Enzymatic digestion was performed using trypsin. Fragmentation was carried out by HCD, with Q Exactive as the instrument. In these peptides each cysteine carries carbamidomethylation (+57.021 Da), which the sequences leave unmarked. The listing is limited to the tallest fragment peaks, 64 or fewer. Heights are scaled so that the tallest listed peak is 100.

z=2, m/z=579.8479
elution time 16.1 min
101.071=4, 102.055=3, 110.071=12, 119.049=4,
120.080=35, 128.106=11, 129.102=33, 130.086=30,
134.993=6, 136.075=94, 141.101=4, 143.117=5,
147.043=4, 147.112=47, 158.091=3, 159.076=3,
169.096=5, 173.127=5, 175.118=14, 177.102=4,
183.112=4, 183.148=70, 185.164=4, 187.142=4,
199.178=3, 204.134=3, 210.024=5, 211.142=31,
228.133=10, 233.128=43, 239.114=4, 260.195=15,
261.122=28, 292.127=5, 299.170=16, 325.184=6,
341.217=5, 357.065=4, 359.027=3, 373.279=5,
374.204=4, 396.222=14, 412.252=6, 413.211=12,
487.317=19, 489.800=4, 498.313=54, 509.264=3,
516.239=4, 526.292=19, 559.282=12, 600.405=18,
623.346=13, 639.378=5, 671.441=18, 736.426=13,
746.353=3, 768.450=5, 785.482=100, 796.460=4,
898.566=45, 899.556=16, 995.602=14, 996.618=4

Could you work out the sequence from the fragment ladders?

From precursor m/z 579.8479 and charge 2+, the neutral mass comes to 1157.681 Da.

y ions, from the C-terminus, starting at water plus a proton (19.018):
y1 147.112: +128.094 = K
y2 260.195: +113.083 = L/I
y3 373.279: +113.084 = L/I
y4 487.317: +114.038 = N
y5 600.405: +113.088 = L/I
y6 671.441: +71.036 = A
y7 785.482: +114.041 = N
y8 898.566: +113.084 = L/I
Difference between MH+ and the last y ion: 260.12 = a gap that may be L/I + M(+15.99), or P + Y (this step gives no order)

b series (read from the N-terminus; start 1.007, a proton):
b2 261.122: +260.115 = a gap that may be L/I + M(+15.99), or P + Y (this step gives no order)
b3 374.204: +113.082 = L/I
b5 559.282: +185.078 = a gap that may be A + N, or G + Q (this step gives no order)

That gives [gap 260.115]LNALNLLK; these steps do not settle the rest. I and L are not distinguished.

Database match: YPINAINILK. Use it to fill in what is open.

260.115 = YP (calculated 260.116)
Calculated mass 1157.681 Da; observed 1157.681 Da.

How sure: 99%
Peak annotations: 129.102 [y1-H2O] | 130.086 [y1-NH3] | 136.075 [Imm-Y] | 147.112 [y1] | 183.148 [PI-CO internal] | 211.142 [PI internal] | 228.133 [IN internal] | 233.128 [a2] | 260.195 [y2] | 261.122 [b2] | 299.170 [INA internal] | 325.184 [PIN internal] | 341.217 [INI internal] | 373.279 [y3] | 374.204 [b3] | 396.222 [PINA internal] | 412.252 [INAI internal] | 413.211 [NAIN internal] | 487.317 [y4] | 489.800 [y9-NH3++] | 498.313 [y9++] | 559.282 [b5] | 600.405 [y5] | 623.346 [PINAIN internal] | 671.441 [y6] | 768.450 [y7-NH3] | 785.482 [y7] | 898.566 [y8]